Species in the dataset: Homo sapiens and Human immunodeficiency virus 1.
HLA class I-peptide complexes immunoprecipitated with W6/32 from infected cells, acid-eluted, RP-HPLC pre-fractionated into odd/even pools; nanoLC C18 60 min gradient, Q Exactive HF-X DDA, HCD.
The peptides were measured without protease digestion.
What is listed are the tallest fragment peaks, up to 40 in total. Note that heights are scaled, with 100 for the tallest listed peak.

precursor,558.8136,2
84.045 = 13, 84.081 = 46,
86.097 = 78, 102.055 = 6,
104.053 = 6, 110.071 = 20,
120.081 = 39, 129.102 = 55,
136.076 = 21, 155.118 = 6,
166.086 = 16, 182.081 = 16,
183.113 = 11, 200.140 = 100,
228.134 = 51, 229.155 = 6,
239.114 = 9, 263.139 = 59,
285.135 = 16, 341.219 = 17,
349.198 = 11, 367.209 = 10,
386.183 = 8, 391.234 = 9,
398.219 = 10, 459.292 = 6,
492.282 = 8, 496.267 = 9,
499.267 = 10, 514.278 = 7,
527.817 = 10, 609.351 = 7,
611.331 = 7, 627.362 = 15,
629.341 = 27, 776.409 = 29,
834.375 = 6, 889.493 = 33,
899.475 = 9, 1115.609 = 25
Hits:
  NIIFHTKPF (confident, 99%)
Elemental formula: C55H81N13O12
Theoretical neutral mass: 1115.6128 Da
Error: -0.1 ppm
Explained intensity: 73%
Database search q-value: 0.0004
From protein: Oxysterol-binding protein-related protein 9 (OSBPL9, Q96SU4)
Position in protein: 589-597
Protein's organism: Homo sapiens
Order not fixed by the main ion series: N1-I2
Ions assigned:
84.081: K-NH3 immonium
86.097: L/I immonium
110.071: H immonium
120.081: F immonium
166.086: y1
200.140: a2
228.134: b2
239.114: internal HT
263.139: y2
285.135: internal FH
341.219: b3
349.198: internal HTK-H2O
367.209: internal HTK
386.183: internal FHT
391.234: y3
398.219: internal IFH
492.282: y4
499.267: internal IFHT
514.278: internal FHTK
611.331: y5-H2O
629.341: y5
776.409: y6
889.493: y7